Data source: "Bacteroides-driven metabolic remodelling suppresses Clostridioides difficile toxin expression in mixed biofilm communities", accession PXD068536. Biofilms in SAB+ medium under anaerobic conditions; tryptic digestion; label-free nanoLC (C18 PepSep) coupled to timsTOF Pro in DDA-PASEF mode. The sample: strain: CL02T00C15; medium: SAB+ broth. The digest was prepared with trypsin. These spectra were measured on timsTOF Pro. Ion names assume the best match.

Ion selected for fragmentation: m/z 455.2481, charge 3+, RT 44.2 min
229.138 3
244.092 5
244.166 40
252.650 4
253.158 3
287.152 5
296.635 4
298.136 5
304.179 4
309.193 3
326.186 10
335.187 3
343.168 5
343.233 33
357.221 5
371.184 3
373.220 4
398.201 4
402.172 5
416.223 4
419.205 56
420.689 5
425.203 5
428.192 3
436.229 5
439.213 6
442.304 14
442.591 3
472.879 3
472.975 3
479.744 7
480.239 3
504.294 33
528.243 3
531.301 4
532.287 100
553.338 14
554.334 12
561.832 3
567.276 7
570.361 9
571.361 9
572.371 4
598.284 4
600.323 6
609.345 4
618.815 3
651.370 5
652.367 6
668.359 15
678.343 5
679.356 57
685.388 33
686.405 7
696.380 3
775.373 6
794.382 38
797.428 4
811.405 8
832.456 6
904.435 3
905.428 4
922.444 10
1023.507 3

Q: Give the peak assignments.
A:
244.166  y2 +PK
343.233  y3 +V
442.304  y4 +V
570.361  y5 +Q
685.388  y6 +D
832.456  y7 +F
304.179  b2 +FR
419.205  b3 +D
532.287  b4 +I
679.356  b5 +F
794.382  b6 +D
922.444  b7 +Q
553.338  y5-NH3
668.359  y6-NH3
287.152  b2-NH3
402.172  b3-NH3
904.435  b7-H2O
504.294  a4
244.092  int DQ

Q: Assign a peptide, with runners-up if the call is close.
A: FRDIFDQVVPK (high, 99%)